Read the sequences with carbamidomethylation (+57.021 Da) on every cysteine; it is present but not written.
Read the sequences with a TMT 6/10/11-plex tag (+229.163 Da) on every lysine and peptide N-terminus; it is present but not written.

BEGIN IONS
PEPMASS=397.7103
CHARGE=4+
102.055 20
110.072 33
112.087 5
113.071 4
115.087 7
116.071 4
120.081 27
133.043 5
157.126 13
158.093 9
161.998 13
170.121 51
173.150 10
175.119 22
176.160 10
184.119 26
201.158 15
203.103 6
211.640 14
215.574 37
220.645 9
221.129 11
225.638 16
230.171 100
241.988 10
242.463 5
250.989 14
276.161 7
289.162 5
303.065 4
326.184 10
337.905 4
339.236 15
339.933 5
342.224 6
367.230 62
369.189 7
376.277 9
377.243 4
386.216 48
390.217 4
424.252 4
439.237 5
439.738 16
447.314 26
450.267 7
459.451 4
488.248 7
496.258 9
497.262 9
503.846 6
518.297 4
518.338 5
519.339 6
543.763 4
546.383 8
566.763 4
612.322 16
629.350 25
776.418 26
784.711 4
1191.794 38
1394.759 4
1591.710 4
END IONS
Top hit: HTENTFSRPGGR, 99%
Mods: only the fixed ones
Chemical formula: C64[13C]4H107N22[15N]O21
Calculated monoisotopic mass: 1586.8116 Da
Mass error: +0.3 ppm
Explained intensity: 52%
Cleavages seen: 8 of 11
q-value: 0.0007
Neutral mass: 1586.812 Da
Interpreted peaks: 102.055 (imm(E)), 110.072 (imm(H)), 112.087 (imm(R-NH3)), 120.081 (imm(F)), 158.093 (y1-NH3), 175.119 (y1), 184.119 (b1^2), 225.638 (b2-H2O^2), 230.171 (intact tag), 289.162 (y3), 339.236 (a1), 367.230 (b1), 369.189 (y4-NH3), 386.216 (y4), 439.237 (y8^2), 450.267 (b2-H2O), 496.258 (y9^2), 612.322 (y6-NH3), 629.350 (y6), 776.418 (y7)

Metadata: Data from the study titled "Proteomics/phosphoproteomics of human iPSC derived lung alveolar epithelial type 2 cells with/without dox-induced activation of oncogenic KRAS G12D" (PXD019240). Sample: Homo sapiens. Conditions of this sample: strain: iPSC line with NKX2-1 GFP and SFTPC tdTomato reporters; material: iPSC-derived alveolar epithelial type 2 cells; genotype: doxycycline-inducible KRAS G12D in AAVS1; extract: whole proteome; tmt mix: doxycycline vs vehicle. Digestion of the proteins employed trypsin. The instrument in this experiment was Q Exactive HF-X. Multiply charged fragments may be listed at their singly charged m/z, since the data were charge-deconvoluted.